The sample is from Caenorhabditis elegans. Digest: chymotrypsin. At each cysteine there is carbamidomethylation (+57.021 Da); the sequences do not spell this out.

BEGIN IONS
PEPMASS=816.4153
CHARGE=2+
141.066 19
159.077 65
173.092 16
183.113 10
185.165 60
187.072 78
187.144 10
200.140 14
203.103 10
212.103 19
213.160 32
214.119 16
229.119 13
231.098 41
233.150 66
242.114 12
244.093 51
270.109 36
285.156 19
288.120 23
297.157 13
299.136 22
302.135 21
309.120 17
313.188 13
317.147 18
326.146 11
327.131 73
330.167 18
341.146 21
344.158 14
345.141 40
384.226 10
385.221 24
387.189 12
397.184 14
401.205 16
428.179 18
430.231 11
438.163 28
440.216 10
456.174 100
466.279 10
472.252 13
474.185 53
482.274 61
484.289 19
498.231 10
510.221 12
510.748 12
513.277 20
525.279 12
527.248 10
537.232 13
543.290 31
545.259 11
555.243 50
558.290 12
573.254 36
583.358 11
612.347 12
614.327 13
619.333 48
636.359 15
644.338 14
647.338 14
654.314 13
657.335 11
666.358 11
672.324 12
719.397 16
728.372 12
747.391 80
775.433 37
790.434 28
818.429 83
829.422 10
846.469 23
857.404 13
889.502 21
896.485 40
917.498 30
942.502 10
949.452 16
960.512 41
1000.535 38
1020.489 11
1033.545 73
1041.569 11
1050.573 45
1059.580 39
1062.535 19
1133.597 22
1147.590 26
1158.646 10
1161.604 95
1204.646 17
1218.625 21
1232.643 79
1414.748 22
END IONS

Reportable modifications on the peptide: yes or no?
No, none.

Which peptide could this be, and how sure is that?
DAGTEVVNAKAGAGSATL (0.99)

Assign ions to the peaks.
456.17 = b(5)-H2O; 187.07 = b(2); 327.13 = b(4)-H2O; 233.15 = y(2); 159.08 = a(2); 474.19 = b(5); 244.09 = b(3); 555.24 = b(6)-H2O; 960.51 = y(11); 345.14 = b(4); 1059.58 = y(12); 775.43 = y(9); 270.11 = int(GTE-H2O); 573.25 = b(6); 385.22 = int(NAKA); 288.12 = int(GTE); 846.47 = y(10); 285.16 = int(VNA); 330.17 = int(TEV); 317.15 = a(4); 647.34 = y(8); 654.31 = b(7)-H2O; 472.25 = y(11)-NH3++; 313.19 = int(VVN); 857.40 = b(9); 387.19 = int(GTEV); 672.32 = b(7); 558.29 = y(7)-H2O; 545.26 = a(6); 430.23 = y(5)-H2O; 1041.57 = y(12)-H2O; 942.50 = y(11)-H2O; 1158.65 = y(13); 384.23 = int(VVNA)

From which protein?
Malate dehydrogenase, mitochondrial (mdh-2, O02640), residues 236 to 253.